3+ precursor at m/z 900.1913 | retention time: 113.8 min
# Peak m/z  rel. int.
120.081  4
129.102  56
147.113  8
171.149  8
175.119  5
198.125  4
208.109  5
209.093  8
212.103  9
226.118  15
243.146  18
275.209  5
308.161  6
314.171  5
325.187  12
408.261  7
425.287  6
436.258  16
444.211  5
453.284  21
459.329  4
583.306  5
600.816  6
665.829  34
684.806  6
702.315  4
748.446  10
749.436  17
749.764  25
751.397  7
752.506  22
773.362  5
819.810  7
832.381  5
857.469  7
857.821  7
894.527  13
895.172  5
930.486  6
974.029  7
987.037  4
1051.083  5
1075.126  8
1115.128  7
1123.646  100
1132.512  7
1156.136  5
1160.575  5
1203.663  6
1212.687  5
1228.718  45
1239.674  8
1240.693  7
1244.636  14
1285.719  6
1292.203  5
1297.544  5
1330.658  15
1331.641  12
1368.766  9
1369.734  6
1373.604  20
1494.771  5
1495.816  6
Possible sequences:
  KNPLPPSVGVVDKKEETQPPVALKK (90%)
Mass error: +3.4 ppm; Matched intensity: 55%; Organism: Homo sapiens; Stretches of unproven order: P3-L4, P6-D12, K13-Q18, P19-V21
Fragment annotation:
129.102,y1-18
147.113,y1
212.103,internal NP
226.118,b2-17
243.146,b2
275.209,y2
314.171,internal VVD
325.187,internal NPL
425.287,a4
436.258,b4-17
453.284,b4
459.329,y4
748.446,y13^2+
752.506,y7
894.527,parent-17^3+
974.029,b18^2+
1075.126,y20^2+
1115.128,y21-17^2+
1123.646,y21^2+
1156.136,b22^2+
1203.663,b12
1212.687,b23^2+
1228.718,y23^2+
1285.719,y24^2+

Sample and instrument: Species: Homo sapiens. Sample conditions: strain: HCC1937; material: cells; extract: HLA class I bound peptides (immunoprecipitation); method: Q Exactive. The peptide ions were fragmented by HCD.